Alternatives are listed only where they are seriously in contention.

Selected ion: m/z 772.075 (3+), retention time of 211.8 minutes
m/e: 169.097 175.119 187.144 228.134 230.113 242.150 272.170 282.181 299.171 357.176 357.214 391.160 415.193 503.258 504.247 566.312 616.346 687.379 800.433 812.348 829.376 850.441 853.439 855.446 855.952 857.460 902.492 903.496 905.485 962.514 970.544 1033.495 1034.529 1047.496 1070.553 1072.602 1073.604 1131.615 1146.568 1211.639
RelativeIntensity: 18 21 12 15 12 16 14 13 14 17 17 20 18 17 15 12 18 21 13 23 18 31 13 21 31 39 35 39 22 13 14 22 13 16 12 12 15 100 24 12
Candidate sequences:
  [Carbamidomethyl]-QGSSVQQGLQLPAIYALAAEGR (prob. 0.30)
Ions assigned: y(11) = 1131.615 | y(8) = 850.441 | b(8)-NH3 = 812.348 | y(1) = 175.119 | y(7) = 687.379 | b(8) = 829.376 | y(4)-NH3 = 415.193 | y(6) = 616.346 | y(5) = 503.258 | internal QGL = 299.171 | internal LPA = 282.181 | y(11)++ = 566.312

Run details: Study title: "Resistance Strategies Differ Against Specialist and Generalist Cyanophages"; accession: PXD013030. Experimental condition: organism: Synechococcus; treatment: cyanophage infection. enzyme=trypsin. How were the spectra acquired? On Q Exactive, using HCD.